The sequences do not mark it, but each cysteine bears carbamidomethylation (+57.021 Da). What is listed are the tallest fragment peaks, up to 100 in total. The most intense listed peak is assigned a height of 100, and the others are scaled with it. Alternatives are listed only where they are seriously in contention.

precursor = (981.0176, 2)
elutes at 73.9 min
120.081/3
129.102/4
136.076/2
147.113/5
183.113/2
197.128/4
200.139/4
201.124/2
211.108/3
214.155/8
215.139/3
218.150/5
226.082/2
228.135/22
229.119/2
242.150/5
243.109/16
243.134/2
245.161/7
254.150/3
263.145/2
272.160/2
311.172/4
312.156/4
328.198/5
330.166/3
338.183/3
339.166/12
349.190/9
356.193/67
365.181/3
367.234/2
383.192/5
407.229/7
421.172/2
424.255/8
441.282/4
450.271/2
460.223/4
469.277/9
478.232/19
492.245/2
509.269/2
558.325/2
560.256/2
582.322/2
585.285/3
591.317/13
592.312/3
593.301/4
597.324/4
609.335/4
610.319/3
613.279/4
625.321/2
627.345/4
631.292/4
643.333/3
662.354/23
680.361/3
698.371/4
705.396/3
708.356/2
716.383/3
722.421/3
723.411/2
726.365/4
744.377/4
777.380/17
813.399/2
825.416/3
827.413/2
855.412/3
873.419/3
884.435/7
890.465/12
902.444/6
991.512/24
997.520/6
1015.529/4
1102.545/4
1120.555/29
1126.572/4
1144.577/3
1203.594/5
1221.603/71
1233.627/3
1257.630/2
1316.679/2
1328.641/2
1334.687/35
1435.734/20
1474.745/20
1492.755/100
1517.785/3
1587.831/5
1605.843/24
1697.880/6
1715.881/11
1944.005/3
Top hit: LNQIGTLTETLDAIEMAK, 99%
Formula: C84H145N21O30S | Calculated monoisotopic mass: 1960.0187 Da | Error: +1.0 ppm | Backbone bonds with an ion: 16 of 17 | Observed mass: 1960.021 Da | Order not shown by the fragments: L1-N2
Labelled peaks: 1492.755 (y14), 1221.603 (y11), 356.193 (b3), 1334.687 (y12), 1120.555 (y10), 991.512 (y9), 1605.843 (y15), 662.354 (y6), 228.135 (b2), 1435.734 (y13), 1474.745 (y14-H2O), 478.232 (y4), 777.380 (y7), 243.109 (internal NQ), 591.317 (y5), 890.465 (y8), 339.166 (b3-NH3), 1715.881 (y16-H2O), 349.190 (y3), 469.277 (b4), 214.155 (internal QI-CO), 328.198 (a3), 218.150 (y2), 147.113 (y1), 242.150 (internal QI), 1587.831 (y15-H2O), 1203.594 (y11-H2O), 1102.545 (y10-H2O), 441.282 (a4), 197.128 (internal TL-H2O), 129.102 (y1-H2O), 627.345 (b6), 312.156 (internal TLD-H2O), 609.335 (b6-H2O), 460.223 (y4-H2O), 200.139 (a2), 211.108 (b2-NH3), 610.319 (b6-NH3), 254.150 (internal IGT-H2O), 330.166 (internal TLD), 215.139 (internal TL), 338.183 (b3-H2O), 722.421 (b7-H2O), 1316.679 (y12-H2O), 509.269 (b5-NH3), 229.119 (internal LD), 201.124 (y2-NH3), 272.160 (internal IGT), 243.134 (internal IE)

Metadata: Digestion was done with trypsin. MS/MS acquired on Orbitrap Exploris 480.